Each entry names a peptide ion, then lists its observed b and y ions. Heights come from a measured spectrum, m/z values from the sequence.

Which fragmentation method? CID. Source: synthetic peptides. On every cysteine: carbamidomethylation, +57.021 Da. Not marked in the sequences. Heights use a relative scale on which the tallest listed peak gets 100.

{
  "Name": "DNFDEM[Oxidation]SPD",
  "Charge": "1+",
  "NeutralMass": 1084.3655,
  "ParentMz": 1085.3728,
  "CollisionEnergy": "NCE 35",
  "mz": [465.1650,594.2076,621.2151,709.2345,768.2505,855.2825,856.3029,952.3353,970.3458],
  "I": [5,3,5,5,18,100,9,13,7],
  "label": ["y4","y5","b5","y6","b6","b7","y7","b8","y8"]
}

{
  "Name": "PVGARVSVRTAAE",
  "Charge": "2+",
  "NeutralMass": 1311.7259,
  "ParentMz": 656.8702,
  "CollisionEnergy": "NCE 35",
  "mz": [197.1284,219.0975,254.1499,290.1347,323.6796,325.1870,367.1956,391.1823,461.7827,481.2881,494.7803,512.3065,530.2989,547.2834,547.8251,558.8096,580.3566,583.3436,608.3439,646.3519,667.3886,733.3839,766.4570,832.4523,922.5581,988.5534,1023.6058,1094.6429,1165.6801],
  "I": [3,6,4,1,8,4,4,4,25,18,18,10,26,18,11,11,12,100,15,4,6,22,8,29,7,4,3,3,3],
  "label": ["b2","y2","b3","y3","y6(2+)","b4","y7(2+)","y4","b9(2+)","b5","y9(2+)","b10(2+)","y10(2+)","y5","b11(2+)","y11(2+)","b6","b12(2+)","y12(2+)","y6","b7","y7","b8","y8","b9","y9","b10","b11","b12"]
}

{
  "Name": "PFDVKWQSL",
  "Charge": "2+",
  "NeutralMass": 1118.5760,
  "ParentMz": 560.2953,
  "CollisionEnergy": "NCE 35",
  "mz": [219.1339,245.1284,347.1925,360.1554,387.2027,451.2320,459.2238,494.7480,511.7689,533.2719,587.3188,661.3668,760.4352,773.3981,875.4622,901.4567,988.4887,1022.5306],
  "I": [16,27,5,39,2,8,32,31,5,13,11,33,28,10,100,33,5,20],
  "label": ["y2","b2","y3","b3","b6(2+)","b7(2+)","b4","b8(2+)","y8(2+)","y4","b5","y5","y6","b6","y7","b7","b8","y8"]
}

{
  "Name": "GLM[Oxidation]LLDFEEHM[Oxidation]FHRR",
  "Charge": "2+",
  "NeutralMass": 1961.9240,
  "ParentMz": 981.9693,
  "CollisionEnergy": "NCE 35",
  "mz": [652.8013,899.4417,953.4586,1028.4843,1788.8196],
  "I": [100,29,14,7,7],
  "label": ["y9(2+)","y6","y14(2+)","y7","b14"]
}

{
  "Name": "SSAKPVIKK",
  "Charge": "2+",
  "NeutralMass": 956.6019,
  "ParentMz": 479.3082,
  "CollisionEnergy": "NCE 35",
  "mz": [147.1128,175.0713,244.1838,275.2078,292.7101,356.7576,374.2034,388.2918,392.2762,406.2554,435.7922,471.2562,487.3603,570.3246,584.4130,683.4086,712.5080,783.5451,811.5036],
  "I": [17,4,4,10,2,6,8,6,25,10,8,100,2,12,65,52,8,10,65],
  "label": ["y1","b2","y4(2+)","y2","y5(2+)","y6(2+)","b4","y3","y7(2+)","b8(2+)","y8(2+)","b5","y4","b6","y5","b7","y6","y7","b8"]
}

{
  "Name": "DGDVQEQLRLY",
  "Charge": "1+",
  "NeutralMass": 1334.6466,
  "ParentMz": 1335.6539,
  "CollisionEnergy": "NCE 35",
  "mz": [692.4090,821.4516,885.3948,949.5101,1041.4960,1048.5786,1154.5801,1163.6055,1220.6270],
  "I": [9,1,4,2,10,100,6,5,95],
  "label": ["y5","y6","b8","y7","b9","y8","b10","y9","y10"]
}

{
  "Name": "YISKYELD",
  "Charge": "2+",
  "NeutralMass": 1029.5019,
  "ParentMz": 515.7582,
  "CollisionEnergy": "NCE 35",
  "mz": [247.1288,277.1547,364.1867,434.2266,449.2395,492.2816,539.2347,655.3450,667.3297,754.3618,784.3876,867.4458,897.4716],
  "I": [3,21,1,8,8,2,23,2,72,100,7,2,11],
  "label": ["y2","b2","b3","y7(2+)","b7(2+)","b4","y4","b5","y5","y6","b6","y7","b7"]
}

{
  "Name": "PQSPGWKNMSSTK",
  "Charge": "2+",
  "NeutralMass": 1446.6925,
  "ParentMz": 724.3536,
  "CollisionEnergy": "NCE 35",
  "mz": [226.1186,248.1605,313.1506,335.1925,410.2034,422.2245,467.2249,491.2448,519.7555,553.2650,568.2819,600.7770,611.7979,651.3008,653.3042,667.3079,675.8271,781.3992,795.4029,895.4421,981.4822,1026.4825,1038.5037,1113.5146,1135.5564,1200.5466,1222.5885,1301.5942],
  "I": [18,3,34,6,1,6,3,7,6,6,19,2,67,7,10,48,10,6,20,2,12,8,10,5,100,5,64,5],
  "label": ["b2","y2","b3","y3","b4","y4","b5","y8(2+)","y9(2+)","y5","y10(2+)","b11(2+)","y11(2+)","b12(2+)","b6","y6","y12(2+)","b7","y7","b8","y8","b9","y9","b10","y10","b11","y11","b12"]
}

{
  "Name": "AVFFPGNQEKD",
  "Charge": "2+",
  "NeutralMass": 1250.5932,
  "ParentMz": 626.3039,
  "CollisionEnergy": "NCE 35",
  "mz": [262.1397,318.1812,391.1823,394.1827,465.2496,467.7169,519.2409,541.2511,559.7851,562.3024,590.7853,690.3053,733.3668,787.3581,861.4254,934.4265,990.4680,1081.4949],
  "I": [3,28,3,14,21,5,2,55,10,4,2,5,1,100,3,26,7,13],
  "label": ["y2","b3","y3","y7(2+)","b4","y8(2+)","y4","y9(2+)","b10(2+)","b5","y10(2+)","y6","b7","y7","b8","y8","b9","y9"]
}

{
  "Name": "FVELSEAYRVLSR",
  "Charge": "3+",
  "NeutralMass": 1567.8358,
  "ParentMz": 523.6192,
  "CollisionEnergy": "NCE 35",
  "mz": [247.1441,376.1867,432.7561,489.2708,497.2774,540.7935,597.8113,661.8568,711.3910],
  "I": [8,3,1,2,2,11,14,100,4],
  "label": ["b2","b3","y7(2+)","b4","y8(2+)","y9(2+)","b10(2+)","y11(2+)","y12(2+)"]
}

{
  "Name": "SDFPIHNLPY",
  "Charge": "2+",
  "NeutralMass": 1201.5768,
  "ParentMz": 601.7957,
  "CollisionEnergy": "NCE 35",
  "mz": [182.0812,279.1339,350.1347,392.2180,427.2320,447.1874,462.7323,500.7662,511.2587,560.2715,643.3198,697.3304,811.3734,853.4567,924.4574,1000.5251,1021.5101],
  "I": [2,79,2,2,7,1,2,20,46,2,3,2,3,26,100,1,3],
  "label": ["y1","y2","b3","y3","y7(2+)","b4","b8(2+)","y8(2+)","b9(2+)","b5","y5","b6","b7","y7","b8","y8","b9"]
}

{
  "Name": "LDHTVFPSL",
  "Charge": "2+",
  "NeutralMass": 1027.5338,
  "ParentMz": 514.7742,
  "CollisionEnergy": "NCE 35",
  "mz": [219.1339,229.1183,316.1867,357.1845,366.1772,405.7109,449.2269,458.2322,463.2551,467.2249,566.2933,663.3712,713.3617,800.4301,810.4145,897.4465,915.4570],
  "I": [7,3,79,1,3,16,55,4,34,2,30,2,100,1,6,12,1],
  "label": ["y2","b2","y3","b6(2+)","b3","b7(2+)","b8(2+)","y8(2+)","y4","b4","b5","y6","b6","y7","b7","b8","y8"]
}